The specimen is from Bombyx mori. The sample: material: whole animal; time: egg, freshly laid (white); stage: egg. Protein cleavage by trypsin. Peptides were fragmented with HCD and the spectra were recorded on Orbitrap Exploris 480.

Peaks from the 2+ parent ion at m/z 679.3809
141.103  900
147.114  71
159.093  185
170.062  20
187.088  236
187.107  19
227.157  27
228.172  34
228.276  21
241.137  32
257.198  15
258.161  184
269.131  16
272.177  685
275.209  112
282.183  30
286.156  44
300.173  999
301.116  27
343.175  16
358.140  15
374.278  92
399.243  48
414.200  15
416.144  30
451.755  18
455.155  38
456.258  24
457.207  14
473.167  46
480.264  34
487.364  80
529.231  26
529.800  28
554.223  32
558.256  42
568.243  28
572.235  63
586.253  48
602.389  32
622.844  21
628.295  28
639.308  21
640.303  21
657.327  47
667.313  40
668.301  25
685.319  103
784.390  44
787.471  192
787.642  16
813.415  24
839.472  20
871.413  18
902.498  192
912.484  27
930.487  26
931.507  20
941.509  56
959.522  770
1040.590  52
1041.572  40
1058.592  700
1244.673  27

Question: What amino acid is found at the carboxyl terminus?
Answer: Lysine, symbol K.

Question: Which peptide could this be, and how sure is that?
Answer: LWVGN(deam)GQDIVKK (high)

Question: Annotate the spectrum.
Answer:
b2	300.173
y9	959.522
y10	1058.592
a2	272.177
y8	902.498
y7	787.471
imm(W)	159.093
int(WV-28)	258.161
y2	275.209
y3	374.278
y4	487.364
y1	147.114
y9-18	941.509
y10-18	1040.590
b3	399.243
int(WV)	286.156
y10-17	1041.572
int(VK)	228.172
y9^2	480.264
y5	602.389
int(N(deam)GQD)	416.144
y10^2	529.800
int(N(deam)GQ)	301.116
y11	1244.673
y11^2	622.844
y8^2	451.755
y2-18	257.198
int(GQDI)	414.200
int(GN(deam)GQ)	358.140

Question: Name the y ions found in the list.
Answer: y1, y2, y3, y4, y5, y7, y8, y9, y10 and y11.

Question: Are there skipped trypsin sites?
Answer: The number of missed sites is 1: after K11.

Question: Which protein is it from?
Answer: Low molecular mass lipoprotein PBMHP-12 (P09335), residues 87 to 98; the same sequence is also encoded elsewhere (other genes: 1).